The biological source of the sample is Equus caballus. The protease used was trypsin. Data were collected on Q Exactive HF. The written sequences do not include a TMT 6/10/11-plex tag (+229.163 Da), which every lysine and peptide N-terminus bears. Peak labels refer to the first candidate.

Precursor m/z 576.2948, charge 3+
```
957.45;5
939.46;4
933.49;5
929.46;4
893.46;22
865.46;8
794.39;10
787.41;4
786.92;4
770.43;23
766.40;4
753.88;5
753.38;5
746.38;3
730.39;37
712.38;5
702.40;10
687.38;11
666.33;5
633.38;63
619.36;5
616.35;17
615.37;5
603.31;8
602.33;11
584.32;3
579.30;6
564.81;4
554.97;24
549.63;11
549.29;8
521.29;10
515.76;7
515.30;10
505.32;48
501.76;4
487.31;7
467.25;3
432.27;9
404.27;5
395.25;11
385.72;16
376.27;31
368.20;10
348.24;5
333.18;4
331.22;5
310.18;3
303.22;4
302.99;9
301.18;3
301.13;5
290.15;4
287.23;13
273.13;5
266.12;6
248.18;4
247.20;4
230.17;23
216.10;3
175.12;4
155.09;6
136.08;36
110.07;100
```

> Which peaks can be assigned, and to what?
y1	376.27
y2	505.32
y3	633.38
y4	770.43
y4^2	385.72
y5	933.49
y5^2	467.25
b1	331.22
b2	432.27
b3	579.30
b4	666.33
b5	794.39
b6	957.45
y2-H2O	487.31
y3-H2O	615.37
y3-NH3	616.35
b3-CH4SO	515.30
b4-CH4SO	602.33
b5-CH4SO	730.39
b6-CH4SO	893.46
a1	303.22
a2	404.27
a5	766.40
a6	929.46
parent-CH4SO^3	554.97
int. SQ	216.10
int. HQ	266.12
int. YH-CO	273.13
int. YH	301.13
imm H	110.07
imm Y	136.08
cleaved tag	230.17

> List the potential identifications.
TTM[+15.9949]SQYHQEK [confident]

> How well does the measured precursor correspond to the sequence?
theoretical_mz=576.2993; error=-7.9 ppm.

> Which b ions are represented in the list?
b1, b2, b3, b4, b5 and b6.